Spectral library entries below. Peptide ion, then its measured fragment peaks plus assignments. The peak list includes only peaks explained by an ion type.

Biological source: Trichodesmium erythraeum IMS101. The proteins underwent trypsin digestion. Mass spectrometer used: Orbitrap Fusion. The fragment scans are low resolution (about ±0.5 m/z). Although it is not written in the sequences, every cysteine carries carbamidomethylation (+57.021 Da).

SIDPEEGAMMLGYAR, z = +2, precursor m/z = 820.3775
<pre>
  mz[136.14]=18 [Imm-Y]
  mz[157.12]=13 [y1-H2O]
  mz[173.07]=54 [a2]
  mz[175.13]=25 [y1]
  mz[183.16]=16 [b2-H2O]
  mz[201.20]=25 [b2]
  mz[316.10]=13 [b3]
  mz[413.18]=16 [b4]
  mz[466.25]=38 [y4]
  mz[579.28]=24 [y5]
  mz[710.33]=48 [y6]
  mz[711.40]=15 [y6+i]
  mz[841.35]=41 [y7]
  mz[842.40]=19 [y7+i]
  mz[912.37]=30 [y8]
  mz[969.43]=100 [y9]
  mz[970.40]=46 [y9+i]
  mz[1098.44]=69 [y10]
  mz[1099.52]=56 [y10+i]
  mz[1227.40]=22 [y11]
  mz[1324.60]=52 [y12]
  mz[1325.59]=35 [y12+i]
</pre>
P(correct): 0.99

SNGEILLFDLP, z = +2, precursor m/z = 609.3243
<pre>
  mz[202.14]=41 [b2]
  mz[229.10]=48 [y2]
  mz[370.17]=34 [b4-H2O]
  mz[371.12]=50 [b4-NH3]
  mz[388.14]=56 [b4]
  mz[483.22]=54 [b5-H2O]
  mz[484.18]=100 [b5-NH3]
  mz[501.32]=53 [b5]
  mz[596.24]=31 [b6-H2O]
  mz[597.20]=61 [b6-NH3]
  mz[614.29]=64 [b6]
  mz[709.35]=43 [b7-H2O]
</pre>
P(correct): 0.99